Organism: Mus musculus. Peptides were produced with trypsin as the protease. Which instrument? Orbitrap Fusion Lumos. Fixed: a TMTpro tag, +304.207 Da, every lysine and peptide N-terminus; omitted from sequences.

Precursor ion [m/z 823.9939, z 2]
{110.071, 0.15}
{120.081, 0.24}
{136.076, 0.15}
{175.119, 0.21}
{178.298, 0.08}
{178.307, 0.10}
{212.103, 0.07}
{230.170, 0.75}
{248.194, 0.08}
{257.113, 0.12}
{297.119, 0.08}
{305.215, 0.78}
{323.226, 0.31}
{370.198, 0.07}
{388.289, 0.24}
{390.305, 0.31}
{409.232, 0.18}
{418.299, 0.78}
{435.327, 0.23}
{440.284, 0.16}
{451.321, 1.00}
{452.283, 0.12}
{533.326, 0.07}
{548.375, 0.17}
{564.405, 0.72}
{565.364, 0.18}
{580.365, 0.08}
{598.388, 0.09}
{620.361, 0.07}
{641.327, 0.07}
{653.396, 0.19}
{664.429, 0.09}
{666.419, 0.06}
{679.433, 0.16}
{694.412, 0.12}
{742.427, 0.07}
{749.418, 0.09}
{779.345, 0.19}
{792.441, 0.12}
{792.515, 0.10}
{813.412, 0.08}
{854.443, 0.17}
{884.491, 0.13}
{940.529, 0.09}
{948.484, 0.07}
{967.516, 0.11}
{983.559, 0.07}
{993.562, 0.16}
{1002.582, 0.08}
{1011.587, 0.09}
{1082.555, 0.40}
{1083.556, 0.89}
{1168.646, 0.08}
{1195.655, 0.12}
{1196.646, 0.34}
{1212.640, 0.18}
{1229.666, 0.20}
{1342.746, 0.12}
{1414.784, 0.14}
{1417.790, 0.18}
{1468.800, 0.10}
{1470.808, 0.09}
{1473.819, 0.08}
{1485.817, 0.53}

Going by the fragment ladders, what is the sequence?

A precursor at m/z 823.9939 with charge 2+ means a neutral mass of 1645.973 Da.

y series, C-terminal end first, starting from the mass of water plus a proton (19.018):
y1 451.321: +432.303 = K(+304.21)
y3 664.429: +213.108 = a mass that would fit G + R, or N + V
y 1229.666: +565.237 = an unread stretch
Between the last y ion and the whole peptide (MH+): 417.31 = L/I with the terminal +304.21

b ions, from the N-terminus, starting at a proton (1.007):
b1 418.299: +417.292 = L/I with the terminal +304.21
b2 565.364: +147.065 = F
b3 694.412: +129.048 = E
b4 884.491: +190.079 = W(+3.99)
b5 983.559: +99.068 = V
Whole peptide (MH+, less water) minus the last b ion: 645.41 = an unread stretch

Result: LFEW[+3.9949]V[213.108]K, incomplete where a mass is shown. Read L as L or I.

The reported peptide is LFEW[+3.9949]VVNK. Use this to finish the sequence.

- VN: calculated 213.111, observed 213.108
Whole peptide: calculated 1645.969 Da, measured 1645.973.

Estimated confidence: 90%
Annotation: 451.321 [y1], 664.429 [y3], 1229.666 [y7], 418.299 [b1], 565.364 [b2], 694.412 [b3], 884.491 [b4], 983.559 [b5], 1196.646 [b7], 1212.640 [y7-NH3], 390.305 [a1], 666.419 [a3], 120.081 [immonium F], 305.215 [tag ion]